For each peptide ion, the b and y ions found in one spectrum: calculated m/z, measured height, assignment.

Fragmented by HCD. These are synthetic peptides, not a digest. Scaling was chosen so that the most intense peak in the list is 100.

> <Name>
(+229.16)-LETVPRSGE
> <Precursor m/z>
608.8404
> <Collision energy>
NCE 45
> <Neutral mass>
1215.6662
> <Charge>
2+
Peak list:
148.060, 15 "y1"
205.082, 9 "y2"
292.114, 3 "y3"
343.254, 31 "b1"
448.215, 3 "y4"
463.287, 8 "b6 2+"
472.297, 57 "b2"
535.314, 2 "b8 2+"
545.268, 43 "y5"
573.345, 100 "b3"
672.413, 41 "b4"
745.384, 32 "y7"
769.466, 5 "b5"
874.427, 19 "y8"
END

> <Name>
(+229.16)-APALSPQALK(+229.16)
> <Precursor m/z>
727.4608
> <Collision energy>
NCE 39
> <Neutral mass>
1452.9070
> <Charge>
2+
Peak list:
301.207, 100 "b1"
376.276, 47 "y1"
393.258, 7 "y5 2+"
398.260, 8 "b2"
436.774, 1 "y6 2+"
469.297, 29 "b3"
489.360, 23 "y2"
560.397, 23 "y3"
577.361, 5 "y9 2+"
582.381, 27 "b4"
669.413, 31 "b5"
688.456, 6 "y4"
785.508, 68 "y5"
872.540, 27 "y6"
894.525, 6 "b7"
965.562, 7 "b8"
985.624, 7 "y7"
1056.661, 4 "y8"
1078.646, 3 "b9"
1153.714, 31 "y9"
END

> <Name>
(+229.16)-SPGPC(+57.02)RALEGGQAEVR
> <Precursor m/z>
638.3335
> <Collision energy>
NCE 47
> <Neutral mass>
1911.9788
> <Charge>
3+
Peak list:
175.119, 91 "y1"
274.187, 100 "y2"
317.202, 57 "b1"
403.230, 5 "y3"
414.255, 2 "b2"
442.734, 11 "b6 2+"
471.276, 85 "b3"
474.267, 7 "y4"
478.253, 3 "b7 2+"
534.795, 5 "b8 2+"
599.316, 9 "b9 2+"
602.326, 2 "y5"
627.827, 7 "b10 2+"
656.337, 13 "b11 2+"
659.347, 6 "y6"
716.369, 37 "y7"
720.367, 18 "b12 2+"
721.862, 1 "y13 2+"
728.360, 6 "b5"
750.373, 3 "y14 2+"
755.885, 4 "b13 2+"
798.899, 7 "y15 2+"
820.407, 1 "b14 2+"
845.411, 20 "y8"
869.941, 2 "b15 2+"
884.461, 1 "b6"
958.495, 13 "y9"
1029.532, 15 "y10"
1311.668, 2 "b11"
1439.726, 1 "b12"
END

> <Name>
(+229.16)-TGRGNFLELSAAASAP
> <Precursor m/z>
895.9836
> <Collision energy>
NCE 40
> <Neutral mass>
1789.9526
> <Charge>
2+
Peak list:
187.108, 100 "y2"
331.218, 3 "b1"
388.239, 1 "b2"
544.340, 3 "b3"
552.804, 66 "b8 2+"
601.362, 2 "b4"
609.346, 31 "b9 2+"
652.862, 51 "b10 2+"
688.380, 22 "b11 2+"
715.405, 2 "b5"
723.899, 12 "b12 2+"
862.473, 2 "b6"
975.557, 2 "b7"
1104.600, 11 "b8"
1217.684, 2 "b9"
1304.716, 2 "b10"
1375.753, 2 "b11"
END

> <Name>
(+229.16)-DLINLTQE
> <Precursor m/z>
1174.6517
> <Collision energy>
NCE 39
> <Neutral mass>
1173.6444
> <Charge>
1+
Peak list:
345.197, 100 "b1"
458.281, 73 "b2"
571.365, 34 "b3"
685.408, 46 "b4"
798.492, 7 "b5"
899.540, 2 "b6"
END

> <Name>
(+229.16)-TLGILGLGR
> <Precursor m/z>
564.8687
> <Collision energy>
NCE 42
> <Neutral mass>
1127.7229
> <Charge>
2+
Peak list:
175.119, 61 "y1"
232.140, 12 "y2"
331.218, 46 "b1"
345.224, 5 "y3"
402.246, 19 "y4"
444.302, 20 "b2"
501.323, 82 "b3"
515.330, 20 "y5"
614.407, 100 "b4"
628.414, 7 "y6"
685.436, 39 "y7"
727.492, 33 "b5"
784.513, 76 "b6"
798.520, 40 "y8"
897.597, 9 "b7"
END

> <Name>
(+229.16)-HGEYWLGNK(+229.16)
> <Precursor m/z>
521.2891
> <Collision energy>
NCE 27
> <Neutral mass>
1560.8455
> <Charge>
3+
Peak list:
245.663, 2 "y2 2+"
277.150, 2 "b3 2+"
330.716, 6 "y4 2+"
358.682, 12 "b4 2+"
367.229, 1 "b1"
376.276, 9 "y1"
423.755, 2 "y5 2+"
424.251, 1 "b2"
451.722, 41 "b5 2+"
490.319, 17 "y2"
508.264, 21 "b6 2+"
536.774, 9 "b7 2+"
547.340, 100 "y3"
553.293, 11 "b3"
660.424, 23 "y4"
716.357, 42 "b4"
846.503, 2 "y5"
902.436, 30 "b5"
1015.520, 1 "b6"
END

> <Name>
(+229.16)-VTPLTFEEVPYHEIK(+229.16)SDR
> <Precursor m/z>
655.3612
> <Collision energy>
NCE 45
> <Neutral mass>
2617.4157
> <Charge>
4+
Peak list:
175.119, 63 "y1"
290.146, 2 "y2"
329.239, 47 "b1"
367.722, 1 "y4 2+"
371.879, 6 "y7 3+"
377.178, 4 "y3"
424.264, 5 "y5 2+"
430.286, 100 "b2"
488.785, 8 "y6 2+"
557.314, 18 "y7 2+"
638.846, 11 "y8 2+"
640.423, 38 "b4"
687.372, 28 "y9 2+"
734.436, 6 "y4"
736.907, 2 "y10 2+"
741.471, 37 "b5"
801.428, 2 "y11 2+"
847.520, 8 "y5"
888.539, 7 "b6"
939.483, 7 "y13 2+"
976.562, 9 "y6"
1017.582, 7 "b7"
1113.621, 7 "y7"
1145.599, 2 "y17 2+"
1146.624, 4 "b8"
1276.685, 3 "y8"
1373.737, 7 "y9"
END

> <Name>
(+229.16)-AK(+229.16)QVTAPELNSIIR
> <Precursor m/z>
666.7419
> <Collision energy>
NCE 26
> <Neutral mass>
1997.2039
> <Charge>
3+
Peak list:
175.119, 20 "y1"
393.766, 20 "b3 2+"
443.300, 60 "b4 2+"
471.274, 20 "y8 2+"
493.824, 60 "b5 2+"
529.342, 100 "b6 2+"
642.390, 40 "b8 2+"
698.932, 10 "b9 2+"
715.446, 20 "y6"
755.953, 10 "b10 2+"
799.469, 30 "b11 2+"
849.509, 10 "y13 2+"
856.011, 20 "b12 2+"
912.553, 20 "b13 2+"
941.541, 60 "y8"
1012.579, 20 "y9"
1113.626, 30 "y10"
END

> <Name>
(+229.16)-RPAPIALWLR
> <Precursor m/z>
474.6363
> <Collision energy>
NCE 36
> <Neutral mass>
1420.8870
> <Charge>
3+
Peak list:
175.119, 95 "y1"
193.639, 17 "b1 2+"
242.166, 4 "b2 2+"
277.684, 20 "b3 2+"
288.203, 12 "y2"
294.187, 2 "y4 2+"
326.211, 31 "b4 2+"
382.753, 23 "b5 2+"
386.271, 9 "b1"
418.271, 67 "b6 2+"
434.774, 9 "y7 2+"
474.282, 36 "y3"
483.324, 3 "b2"
518.819, 1 "y9 2+"
554.361, 15 "b3"
567.853, 32 "b8 2+"
587.366, 41 "y4"
624.395, 11 "b9 2+"
651.414, 2 "b4"
658.404, 100 "y5"
764.498, 6 "b5"
771.488, 29 "y6"
835.535, 24 "b6"
868.540, 40 "y7"
939.577, 4 "y8"
948.619, 35 "b7"
1036.630, 23 "y9"
1134.698, 5 "b8"
END

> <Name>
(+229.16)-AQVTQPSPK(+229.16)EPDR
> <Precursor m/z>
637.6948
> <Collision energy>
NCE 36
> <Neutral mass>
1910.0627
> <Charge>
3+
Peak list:
175.119, 100 "y1"
290.146, 1 "y2"
301.207, 24 "b1"
387.199, 61 "y3"
429.266, 45 "b2"
485.780, 19 "y6 2+"
516.241, 5 "y4"
528.334, 43 "b3"
577.822, 46 "y8 2+"
629.382, 37 "b4"
641.851, 4 "y9 2+"
692.375, 14 "y10 2+"
698.422, 12 "b9 2+"
741.909, 11 "y11 2+"
757.441, 55 "b5"
762.943, 56 "b10 2+"
805.939, 15 "y12 2+"
811.469, 2 "b11 2+"
854.493, 2 "b6"
868.983, 72 "b12 2+"
873.499, 2 "y5"
941.525, 10 "b7"
970.552, 24 "y6"
1057.584, 6 "y7"
1154.637, 46 "y8"
1282.695, 3 "y9"
1383.743, 8 "y10"
END